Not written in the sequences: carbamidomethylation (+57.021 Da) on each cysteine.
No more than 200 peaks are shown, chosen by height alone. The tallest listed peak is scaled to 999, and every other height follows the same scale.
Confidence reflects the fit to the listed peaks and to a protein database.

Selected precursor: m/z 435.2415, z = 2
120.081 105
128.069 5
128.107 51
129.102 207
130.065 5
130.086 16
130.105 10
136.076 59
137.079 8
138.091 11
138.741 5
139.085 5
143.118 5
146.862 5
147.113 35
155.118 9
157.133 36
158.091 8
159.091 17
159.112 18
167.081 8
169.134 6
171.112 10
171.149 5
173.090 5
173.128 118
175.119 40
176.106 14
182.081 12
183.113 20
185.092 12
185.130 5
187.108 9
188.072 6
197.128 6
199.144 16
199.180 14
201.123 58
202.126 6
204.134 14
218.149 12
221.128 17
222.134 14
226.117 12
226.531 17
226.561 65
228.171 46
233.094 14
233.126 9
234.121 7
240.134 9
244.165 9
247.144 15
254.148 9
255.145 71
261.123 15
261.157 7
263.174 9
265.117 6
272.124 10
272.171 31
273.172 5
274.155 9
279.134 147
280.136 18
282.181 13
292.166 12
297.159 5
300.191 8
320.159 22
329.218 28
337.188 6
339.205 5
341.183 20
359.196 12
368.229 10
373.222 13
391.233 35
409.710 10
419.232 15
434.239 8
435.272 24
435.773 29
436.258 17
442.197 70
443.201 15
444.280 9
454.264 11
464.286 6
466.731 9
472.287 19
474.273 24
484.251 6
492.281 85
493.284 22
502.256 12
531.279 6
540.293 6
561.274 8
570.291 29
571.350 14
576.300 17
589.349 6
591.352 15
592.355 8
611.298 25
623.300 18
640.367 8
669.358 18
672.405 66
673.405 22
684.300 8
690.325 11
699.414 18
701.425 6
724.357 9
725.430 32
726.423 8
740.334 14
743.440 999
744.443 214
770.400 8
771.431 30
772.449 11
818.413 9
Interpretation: VTVKYPY
Confidence: 0.99
Mods: none
Molecular formula: C43H64N8O11
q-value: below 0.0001
Source protein: ABC-type dipeptide transport system, periplasmic component (Ferpe_1837, H9UEE5)
Location: 366-372
Organism: Fervidobacterium pennivorans
Specificity: one end was not made by the enzyme
Order not fixed by the main ion series: V1-T2
Interpreted peaks: 182.08 [y1 +Y] | 279.13 [y2 +P] | 442.20 [y3 +Y] | 570.29 [y4 +K] | 669.36 [y5 +V] | 201.12 [b2 +VT] | 300.19 [b3 +V] | 591.35 [b5 +KY] | 261.12 [y2-H2O] | 183.11 [b2-H2O] | 282.18 [b3-H2O] | 173.13 [a2] | 136.08 [immonium Y] | 137.08 [immonium Y iso1] | 202.13 [b2 iso1] | 280.14 [y2 iso1] | 443.20 [y3 iso1] | 592.36 [b5 iso1]

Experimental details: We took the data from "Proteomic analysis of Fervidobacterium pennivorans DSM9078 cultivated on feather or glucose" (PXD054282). In terms of species, the sample is from Fervidobacterium pennivorans DSM 9078. Sample conditions: strain: DSM 9078; genome: CP003260. Cleaved with trypsin. The peptides were measured on Orbitrap Exploris 480.